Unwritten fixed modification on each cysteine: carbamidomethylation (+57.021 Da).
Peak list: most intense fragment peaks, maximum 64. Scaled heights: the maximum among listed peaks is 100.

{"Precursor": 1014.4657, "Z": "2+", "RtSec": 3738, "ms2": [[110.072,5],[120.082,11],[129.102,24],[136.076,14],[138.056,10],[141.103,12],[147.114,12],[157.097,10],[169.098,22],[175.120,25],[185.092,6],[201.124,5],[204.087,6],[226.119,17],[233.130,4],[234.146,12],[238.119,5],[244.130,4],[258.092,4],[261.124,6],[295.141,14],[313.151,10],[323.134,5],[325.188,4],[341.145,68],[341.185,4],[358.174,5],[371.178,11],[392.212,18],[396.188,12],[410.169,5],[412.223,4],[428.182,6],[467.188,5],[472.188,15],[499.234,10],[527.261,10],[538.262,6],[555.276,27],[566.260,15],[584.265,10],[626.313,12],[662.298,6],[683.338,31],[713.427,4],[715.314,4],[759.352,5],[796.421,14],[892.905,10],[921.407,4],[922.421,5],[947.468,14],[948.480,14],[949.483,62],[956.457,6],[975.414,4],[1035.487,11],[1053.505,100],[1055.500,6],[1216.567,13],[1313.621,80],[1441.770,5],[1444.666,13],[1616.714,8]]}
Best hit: VGSPAGDMPYPCLGAYGTSK 99%
Calculated mass: 2026.9128 Da; Precursor mass error: +2.0 ppm; Share of listed intensity explained: 73%; From protein: 11-beta-hydroxysteroid dehydrogenase type 2 (HSD11B2, P80365); Position in protein: 217-236; Taxon: Homo sapiens; Precursor neutral mass: 2026.917 Da
Peak labels:
mz,ion
129.10,a2
136.08,imm. Y
141.10,internal PA-CO
147.11,y1
157.10,b2
169.10,internal PA
185.09,internal SP
226.12,b3-H2O
233.13,internal PY-CO
234.15,y2
244.13,b3
258.09,internal PC
261.12,internal PY
313.15,internal GSPA
341.15,internal PAGD
341.19,b4
358.17,internal PYP
371.18,internal PCL
392.21,y4
412.22,b5
472.19,internal PAGDM
499.23,internal PCLGA
527.26,y10++
555.28,y5
566.26,b7-H2O
584.27,b7
626.31,y6
662.30,internal PCLGAY
683.34,y7
715.31,b8
796.42,y8
892.91,y17++
956.46,y9
975.41,b10
1035.49,y10-H2O
1053.51,y10
1216.57,y11
1313.62,y12
1444.67,y13
1616.71,y15

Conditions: The sample was prepared from Homo sapiens. The sample: material: kidney tissue; method: LC-MS/MS, Q Exactive HF. These are HCD spectra.